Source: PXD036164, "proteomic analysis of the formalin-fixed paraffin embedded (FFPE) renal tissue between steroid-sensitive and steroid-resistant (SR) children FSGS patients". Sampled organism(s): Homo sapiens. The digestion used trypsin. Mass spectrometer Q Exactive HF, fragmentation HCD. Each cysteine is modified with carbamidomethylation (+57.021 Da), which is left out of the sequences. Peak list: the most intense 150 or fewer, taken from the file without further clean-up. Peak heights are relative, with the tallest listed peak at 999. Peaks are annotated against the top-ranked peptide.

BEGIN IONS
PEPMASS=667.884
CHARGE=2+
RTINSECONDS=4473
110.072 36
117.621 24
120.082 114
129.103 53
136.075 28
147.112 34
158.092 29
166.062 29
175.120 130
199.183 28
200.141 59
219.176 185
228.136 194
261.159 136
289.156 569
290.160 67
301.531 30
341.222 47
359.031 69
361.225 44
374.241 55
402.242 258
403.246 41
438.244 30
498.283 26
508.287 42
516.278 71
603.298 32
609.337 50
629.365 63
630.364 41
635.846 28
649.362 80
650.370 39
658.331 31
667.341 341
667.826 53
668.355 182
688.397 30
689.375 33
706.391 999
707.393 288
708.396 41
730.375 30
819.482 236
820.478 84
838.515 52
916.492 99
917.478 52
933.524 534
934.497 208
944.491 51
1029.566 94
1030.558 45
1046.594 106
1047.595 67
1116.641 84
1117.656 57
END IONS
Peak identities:
y1 +R 175.120
y3 +SV 361.225
y4 +F 508.287
y5 +T 609.337
y6 +P 706.391
y7 +L 819.482
y8 +N 933.524
y9 +L 1046.594
b2 +[Formyl]-FI 289.156
b3 +L 402.242
b4 +N 516.278
b5 +L 629.365
y1-NH3 158.092
y6-NH3 689.375
y8-NH3 916.492
y9-NH3 1029.566
b4-H2O 498.283
a2 261.159
a3 374.241
internal LN-CO 200.141
internal LN 228.136
internal ILN 341.222
immonium F 120.082
b2 iso1 290.160
b3 iso1 403.246
b5 iso1 630.364
y6 iso1 707.393
y6 iso2 708.396
y9 iso1 1047.595
Hits:
1) [Formyl]-FILNLPTFSVR - 85%
Modifications: formylation on the N-terminus
Theoretical neutral mass: 1333.7394 Da
Matched intensity: 69%
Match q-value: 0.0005
Protein match: Proteasome subunit beta type-2 (PSMB2, P49721)
Organism: Homo sapiens
Measured neutral mass: 1333.753 Da
Residues whose order the peaks leave open: F1-I2, S9-V10